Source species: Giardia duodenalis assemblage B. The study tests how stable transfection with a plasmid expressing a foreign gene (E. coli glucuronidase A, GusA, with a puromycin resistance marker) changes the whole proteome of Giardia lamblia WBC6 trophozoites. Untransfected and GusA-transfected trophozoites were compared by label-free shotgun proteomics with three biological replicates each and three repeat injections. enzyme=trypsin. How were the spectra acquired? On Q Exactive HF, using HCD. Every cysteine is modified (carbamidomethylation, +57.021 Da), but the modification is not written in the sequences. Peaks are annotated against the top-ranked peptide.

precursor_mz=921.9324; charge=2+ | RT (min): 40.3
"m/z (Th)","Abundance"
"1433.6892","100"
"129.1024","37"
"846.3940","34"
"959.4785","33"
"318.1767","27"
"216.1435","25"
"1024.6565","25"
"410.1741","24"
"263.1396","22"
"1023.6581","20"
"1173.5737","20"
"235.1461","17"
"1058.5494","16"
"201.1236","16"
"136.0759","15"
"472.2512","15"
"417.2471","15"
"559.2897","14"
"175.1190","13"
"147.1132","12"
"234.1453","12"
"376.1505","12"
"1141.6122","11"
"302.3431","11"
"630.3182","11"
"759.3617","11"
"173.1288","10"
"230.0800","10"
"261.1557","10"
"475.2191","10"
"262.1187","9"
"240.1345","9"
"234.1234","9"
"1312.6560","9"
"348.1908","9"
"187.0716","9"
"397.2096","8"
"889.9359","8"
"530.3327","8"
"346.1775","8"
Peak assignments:
175.1190	y1
472.2512	y4
630.3182	y6
759.3617	y7
846.3940	y8
959.4785	y9
1058.5494	y10
1173.5737	y11
1433.6892	y13
263.1396	b2
410.1741	b3
346.1775	b3-CH4SO
235.1461	a2
889.9359	precursor-CH4SO++
173.1288	internal-LS-CO
201.1236	internal-LS
376.1505	internal-PYD
475.2191	internal-PYDV
136.0759	immonium Y
Proposed peptide: VYM(+15.99)PYDVLSEASPAER (prob. 99%)
Precursor mass error: -0.2 ppm
Backbone bonds with an ion: 10 of 15
From protein: Arginine deiminase (QR46_0147, A0A132P0G3)
Protein positions: 74-89
Organism: Giardia duodenalis
Neutral mass: 1841.850 Da
Further peaks fit a co-eluting peptide: DASTGEEKPLAIVLVGNK/2 at m/z 921.01, with y1 147.1132, b2 187.0716, y2 261.1557, y3 318.1767, y4 417.2471, y5 530.3327, y10 1023.6581